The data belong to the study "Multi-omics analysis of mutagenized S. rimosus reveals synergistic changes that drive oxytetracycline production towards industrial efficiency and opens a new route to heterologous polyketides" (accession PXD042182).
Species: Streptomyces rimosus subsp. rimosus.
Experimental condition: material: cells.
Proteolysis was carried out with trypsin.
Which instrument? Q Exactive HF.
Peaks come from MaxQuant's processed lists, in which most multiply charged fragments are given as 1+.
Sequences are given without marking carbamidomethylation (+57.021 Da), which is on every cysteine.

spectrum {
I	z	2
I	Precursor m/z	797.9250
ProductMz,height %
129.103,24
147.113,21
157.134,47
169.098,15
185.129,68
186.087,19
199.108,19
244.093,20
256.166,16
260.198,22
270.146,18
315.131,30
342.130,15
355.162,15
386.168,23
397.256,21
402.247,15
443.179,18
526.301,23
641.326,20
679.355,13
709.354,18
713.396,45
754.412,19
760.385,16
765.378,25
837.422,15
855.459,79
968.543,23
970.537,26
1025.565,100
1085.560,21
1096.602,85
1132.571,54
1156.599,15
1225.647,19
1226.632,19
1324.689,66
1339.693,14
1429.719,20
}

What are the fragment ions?
- 1025.565: y9
- 1096.602: y10
- 855.459: y7
- 185.129: b2
- 157.134: a2
- 315.131: internal-ANE
- 129.103: y1-H2O
- 968.543: y8
- 526.301: y4
- 386.168: internal-AANE
- 260.198: y2
- 147.113: y1
- 397.256: y3
- 244.093: internal-NE
- 641.326: y5
- 186.087: internal-AN
- 754.412: y6
- 1225.647: y11
- 256.166: b3
- 1339.693: y12

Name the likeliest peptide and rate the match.
IAANEAGITLDEHLK (prob. 0.99)

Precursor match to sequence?
Theoretical m/z = 797.9254, thus error = -0.5 ppm.